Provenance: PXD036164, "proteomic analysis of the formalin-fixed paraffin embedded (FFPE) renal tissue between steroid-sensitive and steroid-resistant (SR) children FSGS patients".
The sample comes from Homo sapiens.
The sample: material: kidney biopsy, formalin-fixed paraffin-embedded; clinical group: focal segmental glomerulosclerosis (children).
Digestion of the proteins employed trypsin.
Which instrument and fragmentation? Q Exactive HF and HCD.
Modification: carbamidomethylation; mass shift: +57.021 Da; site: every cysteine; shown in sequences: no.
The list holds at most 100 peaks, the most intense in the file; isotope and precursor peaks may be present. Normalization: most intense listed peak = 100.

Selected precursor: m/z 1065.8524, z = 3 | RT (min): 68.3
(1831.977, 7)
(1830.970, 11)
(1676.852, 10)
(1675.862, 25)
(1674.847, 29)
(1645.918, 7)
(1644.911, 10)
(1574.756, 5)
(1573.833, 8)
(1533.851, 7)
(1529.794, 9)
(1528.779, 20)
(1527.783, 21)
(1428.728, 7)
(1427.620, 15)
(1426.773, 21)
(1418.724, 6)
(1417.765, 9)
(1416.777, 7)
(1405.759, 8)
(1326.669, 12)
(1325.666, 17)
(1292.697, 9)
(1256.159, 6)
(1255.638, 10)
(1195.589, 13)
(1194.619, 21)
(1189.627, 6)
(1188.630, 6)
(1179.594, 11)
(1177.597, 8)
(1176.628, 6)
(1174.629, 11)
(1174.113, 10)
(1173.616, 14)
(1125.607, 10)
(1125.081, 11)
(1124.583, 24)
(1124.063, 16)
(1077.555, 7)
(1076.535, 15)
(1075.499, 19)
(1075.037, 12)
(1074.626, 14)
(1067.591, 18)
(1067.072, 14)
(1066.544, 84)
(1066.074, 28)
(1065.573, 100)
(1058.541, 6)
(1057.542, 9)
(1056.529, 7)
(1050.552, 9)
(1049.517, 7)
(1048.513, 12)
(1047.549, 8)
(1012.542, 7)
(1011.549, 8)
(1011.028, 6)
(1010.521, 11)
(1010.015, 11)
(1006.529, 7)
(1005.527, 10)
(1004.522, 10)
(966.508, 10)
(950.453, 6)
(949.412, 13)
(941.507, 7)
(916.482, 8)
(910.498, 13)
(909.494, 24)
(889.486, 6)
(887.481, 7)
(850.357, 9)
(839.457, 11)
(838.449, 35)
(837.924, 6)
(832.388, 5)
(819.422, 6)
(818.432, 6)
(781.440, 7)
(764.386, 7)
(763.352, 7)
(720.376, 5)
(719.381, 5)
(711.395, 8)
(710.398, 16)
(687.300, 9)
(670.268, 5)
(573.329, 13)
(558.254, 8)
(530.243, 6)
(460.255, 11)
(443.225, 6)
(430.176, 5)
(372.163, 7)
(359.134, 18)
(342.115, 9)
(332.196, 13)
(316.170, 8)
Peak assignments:
| m/z | ion |
|---|---|
| 332.20 | y4 |
| 359.13 | b3 |
| 430.18 | b4 |
| 443.23 | y5-NH3 |
| 460.26 | y5 |
| 573.33 | y6 |
| 710.40 | y7 |
| 711.40 | y7 isotope |
| 764.39 | y15^2+ |
| 781.44 | y8 |
| 837.92 | y16^2+ |
| 838.45 | y9 |
| 839.46 | y9 isotope |
| 850.36 | b8 |
| 909.49 | y10 |
| 910.50 | y10 isotope |
| 949.41 | b9 |
| 966.51 | y19^2+ |
| 1010.02 | y20^2+ |
| 1010.52 | y20^2+ isotope |
| 1011.03 | y20^2+ 2nd isotope |
| 1124.06 | y22^2+ |
| 1173.62 | y23^2+ |
| 1174.11 | y23^2+ isotope |
| 1176.63 | y12-H2O |
| 1177.60 | y12-NH3 |
| 1194.62 | y12 |
| 1325.67 | y13 |
| 1326.67 | y13 isotope |
| 1527.78 | y15 |
| 1528.78 | y15 isotope |
| 1529.79 | y15 2nd isotope |
| 1674.85 | y16 |
| 1675.86 | y16 isotope |
| 1676.85 | y16 2nd isotope |
ID: WGDAGAEYVVESTGVFTTMEK(fo)AGAHLQGGAK (90%)
Modified residues: formylation on K21 | Chemical formula: C140H211N37O47S | Cleavages seen: 17 of 30 | From protein: Glyceraldehyde-3-phosphate dehydrogenase (GAPDH, P04406) | Location: 87-117 | Species: Homo sapiens